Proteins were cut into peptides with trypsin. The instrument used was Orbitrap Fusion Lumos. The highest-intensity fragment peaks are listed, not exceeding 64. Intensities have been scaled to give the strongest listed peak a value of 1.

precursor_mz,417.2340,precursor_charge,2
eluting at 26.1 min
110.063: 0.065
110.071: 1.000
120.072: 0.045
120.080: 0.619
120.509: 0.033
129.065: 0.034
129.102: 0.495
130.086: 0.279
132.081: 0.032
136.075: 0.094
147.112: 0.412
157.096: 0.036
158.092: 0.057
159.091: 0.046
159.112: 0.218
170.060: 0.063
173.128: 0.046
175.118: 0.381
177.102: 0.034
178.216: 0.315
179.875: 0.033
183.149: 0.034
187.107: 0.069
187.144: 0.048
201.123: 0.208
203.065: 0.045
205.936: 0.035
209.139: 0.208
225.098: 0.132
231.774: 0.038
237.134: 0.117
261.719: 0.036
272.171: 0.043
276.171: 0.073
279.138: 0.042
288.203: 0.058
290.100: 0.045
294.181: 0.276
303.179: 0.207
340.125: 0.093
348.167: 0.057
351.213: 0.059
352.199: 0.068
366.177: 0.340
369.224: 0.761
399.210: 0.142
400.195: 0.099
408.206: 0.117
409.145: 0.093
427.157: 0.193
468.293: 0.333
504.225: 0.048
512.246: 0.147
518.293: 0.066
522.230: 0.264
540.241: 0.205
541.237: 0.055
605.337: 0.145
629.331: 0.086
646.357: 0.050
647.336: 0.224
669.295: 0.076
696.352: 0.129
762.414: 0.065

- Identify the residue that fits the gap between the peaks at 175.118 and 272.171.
  It works out to 97.053, which fits proline (P) (residue mass 97.053).

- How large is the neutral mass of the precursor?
  A neutral mass of 832.453 Da follows from (m/z − 1.00728) × 2.

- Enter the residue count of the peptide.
  Number of residues: 7.

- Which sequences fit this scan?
  - DIHVPPR - 0.98

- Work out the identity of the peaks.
  110.071 [imm. H], 369.224 [y3], 175.118 [y1], 366.177 [b3], 468.293 [y4], 201.123 [a2], 303.179 [y5(2+)], 352.199 [y3-NH3], 351.213 [y3-H2O], 158.092 [y1-NH3], 348.167 [b3-H2O], 272.171 [y2]
Probable co-eluting peptide: HSDSLFK, charge 2, m/z 417.21; its peaks: 147.112 [y1], 225.098 [b2], 294.181 [y2], 340.125 [b3], 427.157 [b4], 540.241 [b5], 696.352 [y6]